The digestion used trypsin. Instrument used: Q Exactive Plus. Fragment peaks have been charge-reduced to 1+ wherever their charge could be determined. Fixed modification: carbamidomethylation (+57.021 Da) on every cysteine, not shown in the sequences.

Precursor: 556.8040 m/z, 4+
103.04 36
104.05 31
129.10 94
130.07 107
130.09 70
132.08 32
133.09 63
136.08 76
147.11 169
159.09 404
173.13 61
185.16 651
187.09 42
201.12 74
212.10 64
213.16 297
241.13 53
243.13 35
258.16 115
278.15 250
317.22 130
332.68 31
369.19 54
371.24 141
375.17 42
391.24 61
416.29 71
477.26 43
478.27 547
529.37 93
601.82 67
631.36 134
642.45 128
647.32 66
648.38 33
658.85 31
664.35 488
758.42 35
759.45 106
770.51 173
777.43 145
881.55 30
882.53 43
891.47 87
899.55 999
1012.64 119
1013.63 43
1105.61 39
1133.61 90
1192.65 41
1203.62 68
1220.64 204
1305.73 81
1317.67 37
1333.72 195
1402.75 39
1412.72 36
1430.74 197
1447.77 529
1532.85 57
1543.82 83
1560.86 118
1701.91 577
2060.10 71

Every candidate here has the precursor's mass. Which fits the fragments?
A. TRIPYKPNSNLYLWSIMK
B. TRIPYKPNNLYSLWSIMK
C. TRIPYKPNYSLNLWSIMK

Result: C, TRIPYKPNYSLNLWSIMK. Ion matches (b and y): 13 for A, 13 for B and 17 for C.

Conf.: 99%
Identified fragments: 104.05 (imm(M)) | 129.10 (y1-18) | 130.09 (y1-17) | 136.08 (imm(Y)) | 147.11 (y1) | 159.09 (imm(W)) | 173.13 (internal SL-28) | 201.12 (internal SL) | 212.10 (internal PN) | 241.13 (b2-17) | 258.16 (b2) | 278.15 (y2) | 332.68 (y5(2+)) | 371.24 (b3) | 375.17 (internal PNY) | 391.24 (y3) | 477.26 (b8-17(2+)) | 478.27 (y4) | 601.82 (b10-18(2+)) | 631.36 (b5) | 647.32 (y5-17) | 658.85 (b11-17(2+)) | 664.35 (y5) | 759.45 (b6) | 777.43 (y6) | 891.47 (y7) | 1133.61 (b9) | 1192.65 (a10) | 1203.62 (b10-17) | 1220.64 (b10) | 1305.73 (a11) | 1333.72 (b11) | 1430.74 (b12-17) | 1447.77 (b12) | 1532.85 (a13) | 1543.82 (b13-17) | 1560.86 (b13)